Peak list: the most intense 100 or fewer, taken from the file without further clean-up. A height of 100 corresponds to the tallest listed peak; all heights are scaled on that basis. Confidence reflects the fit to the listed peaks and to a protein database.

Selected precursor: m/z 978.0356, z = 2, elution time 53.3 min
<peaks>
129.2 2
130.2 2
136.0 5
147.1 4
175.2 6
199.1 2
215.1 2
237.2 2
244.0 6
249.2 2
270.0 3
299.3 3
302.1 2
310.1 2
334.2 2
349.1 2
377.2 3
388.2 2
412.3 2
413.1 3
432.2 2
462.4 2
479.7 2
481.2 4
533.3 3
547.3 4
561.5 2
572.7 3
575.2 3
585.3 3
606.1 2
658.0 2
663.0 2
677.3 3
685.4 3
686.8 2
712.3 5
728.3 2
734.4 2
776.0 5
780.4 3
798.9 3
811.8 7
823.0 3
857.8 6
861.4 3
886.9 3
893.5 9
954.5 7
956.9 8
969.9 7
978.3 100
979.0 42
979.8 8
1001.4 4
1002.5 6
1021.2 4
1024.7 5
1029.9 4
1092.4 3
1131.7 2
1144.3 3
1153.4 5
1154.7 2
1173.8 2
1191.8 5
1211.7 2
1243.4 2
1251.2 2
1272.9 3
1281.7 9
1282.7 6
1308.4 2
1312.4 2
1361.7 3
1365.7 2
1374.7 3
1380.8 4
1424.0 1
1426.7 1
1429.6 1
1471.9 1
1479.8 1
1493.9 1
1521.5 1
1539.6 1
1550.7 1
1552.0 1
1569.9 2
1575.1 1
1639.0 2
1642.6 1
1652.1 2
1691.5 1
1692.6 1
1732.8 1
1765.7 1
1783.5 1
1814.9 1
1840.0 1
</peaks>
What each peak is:
m/z 175.2: y1 +R
m/z 677.3: y6
m/z 1024.7: y9 +ISF
m/z 1153.4: y10 +E
m/z 1281.7: y11 +K
m/z 1380.8: y12 +V
m/z 1493.9: y13 +I
m/z 1550.7: y14 +G
m/z 776.0: y14++
m/z 811.8: y15++ +A
m/z 334.2: b3 +LGY
m/z 462.4: b5 +AG
m/z 575.2: b6 +I
m/z 1131.7: b11
m/z 388.2: b4-NH3
m/z 377.2: a4
m/z 547.3: a6
m/z 136.0: imm(Y)
m/z 1282.7: y11 isotope
Ranked matches:
1. LGYAGIVKEISFGTTKDR (99%)
Molecular formula: C88H143N23O27
Calculated monoisotopic mass: 1954.0524 Da
Precursor mass error: +2.2 ppm
Share of listed intensity explained: 17%
Observed mass: 1954.057 Da
Stretches of unproven order: L1-Y3, I10-S11, G13-D17

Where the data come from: The sample under study is from Xenopus laevis. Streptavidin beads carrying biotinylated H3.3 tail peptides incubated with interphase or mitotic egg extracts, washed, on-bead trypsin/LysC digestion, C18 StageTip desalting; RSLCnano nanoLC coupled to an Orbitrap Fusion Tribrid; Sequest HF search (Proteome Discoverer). The sample: material: egg extract; extract: biotinylated H3.3 N-terminal tail peptide pull-down, streptavidin beads. Proteins were digested with trypsin. Fragment ions were generated by HCD. Fragment masses are of low resolution, good to about 0.5 m/z.